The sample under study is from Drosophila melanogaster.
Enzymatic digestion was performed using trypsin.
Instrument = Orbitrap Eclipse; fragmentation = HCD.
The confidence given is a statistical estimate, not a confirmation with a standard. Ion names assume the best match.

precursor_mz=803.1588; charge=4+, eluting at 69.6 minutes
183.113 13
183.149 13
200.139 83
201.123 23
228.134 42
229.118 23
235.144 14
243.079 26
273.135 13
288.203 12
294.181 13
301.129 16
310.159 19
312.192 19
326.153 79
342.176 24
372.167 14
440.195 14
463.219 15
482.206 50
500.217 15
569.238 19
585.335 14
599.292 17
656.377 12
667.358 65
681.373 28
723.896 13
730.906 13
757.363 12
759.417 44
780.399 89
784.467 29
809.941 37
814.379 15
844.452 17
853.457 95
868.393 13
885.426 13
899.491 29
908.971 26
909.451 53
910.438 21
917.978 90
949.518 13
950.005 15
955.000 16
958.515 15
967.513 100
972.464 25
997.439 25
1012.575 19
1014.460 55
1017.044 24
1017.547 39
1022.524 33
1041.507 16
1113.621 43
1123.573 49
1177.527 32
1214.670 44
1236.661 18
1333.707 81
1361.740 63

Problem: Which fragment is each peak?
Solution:
585.335,y5
656.377,y6
784.467,y7
899.491,y8
1012.575,y9
1113.621,y10
1214.670,y11
1361.740,y12
681.373,y12++
730.906,y13++
759.417,y14++
809.941,y15++
853.457,y16++
917.978,y17++
967.513,y18++
1017.044,y19++
228.134,b2
342.176,b3
599.292,b5
757.363,b7
814.379,b8
885.426,b9
1014.460,b10
1177.527,b11
844.452,y16-H2O++
908.971,y17-H2O++
958.515,y18-H2O++
868.393,b9-NH3
997.439,b10-NH3
200.139,a2
201.123,int VE-CO
229.118,int VE
273.135,int NW-CO
301.129,int NW
372.167,int NWA
463.219,int AEYV
1017.547,y19++ isotope

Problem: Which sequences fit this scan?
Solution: NINWASAGAEYVVESTGVFTTIDKASTHLK
Est. probability: 0.99

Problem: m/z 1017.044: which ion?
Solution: m/z 1017.044 is labelled y19++, which refers to the last 19 residues (VVESTGVFTTIDKASTHLK), charge 2+.

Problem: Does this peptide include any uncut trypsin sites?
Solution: The peptide has 1, after K24.

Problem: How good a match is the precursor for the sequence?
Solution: Compared with the calculated m/z (803.1583), the error amounts to +0.6 ppm.